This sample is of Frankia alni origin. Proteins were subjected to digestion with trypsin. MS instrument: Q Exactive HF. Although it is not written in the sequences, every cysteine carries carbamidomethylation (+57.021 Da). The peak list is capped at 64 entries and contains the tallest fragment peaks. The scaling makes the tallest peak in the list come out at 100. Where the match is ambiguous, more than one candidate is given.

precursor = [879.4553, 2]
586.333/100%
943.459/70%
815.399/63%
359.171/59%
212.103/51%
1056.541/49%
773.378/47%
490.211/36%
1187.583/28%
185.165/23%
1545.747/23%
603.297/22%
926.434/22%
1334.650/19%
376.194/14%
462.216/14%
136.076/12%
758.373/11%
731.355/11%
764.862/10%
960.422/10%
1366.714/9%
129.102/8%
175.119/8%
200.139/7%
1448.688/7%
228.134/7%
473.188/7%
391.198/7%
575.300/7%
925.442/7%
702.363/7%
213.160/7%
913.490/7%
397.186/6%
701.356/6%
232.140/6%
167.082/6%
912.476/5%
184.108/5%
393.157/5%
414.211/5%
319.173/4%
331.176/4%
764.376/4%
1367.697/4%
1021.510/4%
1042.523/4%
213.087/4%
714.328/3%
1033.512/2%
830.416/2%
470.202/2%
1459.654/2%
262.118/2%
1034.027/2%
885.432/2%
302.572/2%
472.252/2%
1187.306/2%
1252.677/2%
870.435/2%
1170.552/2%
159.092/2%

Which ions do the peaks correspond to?
175.119  y1 +R
232.140  y2 +G
319.173  y3 +S
376.194  y4 +G
586.333  y6 +PL
701.356  y7 +D
758.373  y8 +G
815.399  y9 +G
943.459  y10 +Q
1056.541  y11 +I
1187.583  y12 +M
1334.650  y13 +F
1448.688  y14 +N
1545.747  y15 +P
773.378  y15^2
213.160  b2 +VI
702.363  b6
359.171  y4-NH3
472.252  y5-NH3
925.442  y10-H2O
926.434  y10-NH3
1170.552  y12-NH3
764.376  y15-H2O^2
764.862  y15-NH3^2
185.165  a2
184.108  PN-CO internal
212.103  PN internal
213.087  DP internal
262.118  NF internal
393.157  NFM internal
490.211  PNFM internal
603.297  PNFMI internal
731.355  PNFMIQ internal

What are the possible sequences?
VIPNFMIQGGDPLGSGR - confident